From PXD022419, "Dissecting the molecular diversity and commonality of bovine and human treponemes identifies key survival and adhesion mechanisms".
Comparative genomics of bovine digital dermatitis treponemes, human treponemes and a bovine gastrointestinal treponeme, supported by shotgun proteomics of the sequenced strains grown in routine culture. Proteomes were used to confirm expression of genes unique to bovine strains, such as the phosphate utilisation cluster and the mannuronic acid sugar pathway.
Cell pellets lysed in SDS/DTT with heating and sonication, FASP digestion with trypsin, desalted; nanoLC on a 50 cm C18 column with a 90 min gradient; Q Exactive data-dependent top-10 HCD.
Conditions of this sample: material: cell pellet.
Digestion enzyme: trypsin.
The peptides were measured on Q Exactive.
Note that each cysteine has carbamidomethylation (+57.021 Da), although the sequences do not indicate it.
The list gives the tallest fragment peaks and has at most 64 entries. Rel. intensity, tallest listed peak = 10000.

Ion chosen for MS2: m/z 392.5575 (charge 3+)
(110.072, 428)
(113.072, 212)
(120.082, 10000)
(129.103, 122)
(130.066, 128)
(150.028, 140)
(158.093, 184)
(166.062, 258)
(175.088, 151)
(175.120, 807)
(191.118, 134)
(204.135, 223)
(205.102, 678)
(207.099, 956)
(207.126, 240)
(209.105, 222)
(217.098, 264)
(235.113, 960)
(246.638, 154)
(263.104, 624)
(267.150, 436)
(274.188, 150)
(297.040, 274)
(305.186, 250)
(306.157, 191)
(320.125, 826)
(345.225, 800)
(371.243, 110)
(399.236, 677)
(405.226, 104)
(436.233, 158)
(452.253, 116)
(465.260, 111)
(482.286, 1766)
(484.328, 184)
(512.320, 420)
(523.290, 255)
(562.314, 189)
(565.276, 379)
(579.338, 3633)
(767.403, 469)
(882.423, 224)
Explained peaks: 120.082 -> imm. F, 158.093 -> y1-NH3, 175.120 -> y1, 191.118 -> b3-H2O^2+, 371.243 -> a3, 399.236 -> b3, 436.233 -> y3, 484.328 -> a4, 512.320 -> b4, 565.276 -> y4
Sequence: RIELVENFR
Conf.: 50%
Lower-ranked matches: RIEIVENFR (confidence 50%)
The sequence fits with Ile and with Leu.
Looks chimeric with: FFDGMPHAVR/3 at m/z 392.86, with 274.188 -> y2, 345.225 -> y3, 482.286 -> y4, 579.338 -> y5, 767.403 -> y7